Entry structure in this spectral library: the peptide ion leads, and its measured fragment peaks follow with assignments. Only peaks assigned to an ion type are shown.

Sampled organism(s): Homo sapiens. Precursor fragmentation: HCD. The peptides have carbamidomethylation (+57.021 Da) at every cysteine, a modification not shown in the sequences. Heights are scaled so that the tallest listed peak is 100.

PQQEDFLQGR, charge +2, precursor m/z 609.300
120.081 7 imm F
175.119 15 y1
198.123 23 a2
226.118 80 b2
232.140 19 y2
343.171 4 y3-NH3
354.178 19 b3
360.198 18 y3
473.285 16 y4
483.219 7 b4
551.766 28 y9-H2O++
560.776 4 y9++
598.245 7 b5
600.784 32 parent-NH3++
620.351 43 y5
735.375 31 y6
864.420 47 y7
974.469 11 y8-H2O
992.477 100 y8
1103.509 19 y9-NH3
1120.535 14 y9
ID confidence: almost certain

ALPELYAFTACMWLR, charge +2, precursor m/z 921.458
102.055 8 imm E
120.081 34 imm F
136.076 18 imm Y
157.133 13 a2
159.091 13 imm W
175.119 16 y1
185.128 4 b2
199.108 32 PE-CO internal
215.139 7 EL-CO internal
227.103 100 PE internal
243.132 6 EL internal
249.159 5 LY-CO internal
277.154 4 LY internal
288.203 6 y2
340.187 65 LPE internal
348.192 4 LYA internal
411.224 14 b4
474.287 5 y3
496.311 6 a5
503.249 10 PELY internal
524.306 4 b5
574.291 10 PELYA internal
605.321 5 y4
687.373 5 b6
765.353 16 y5
836.390 22 y6
937.437 37 y7
1084.506 56 y8
1155.543 66 y9
1318.607 47 y10
1431.691 16 y11
1560.739 5 y12
ID confidence: almost certain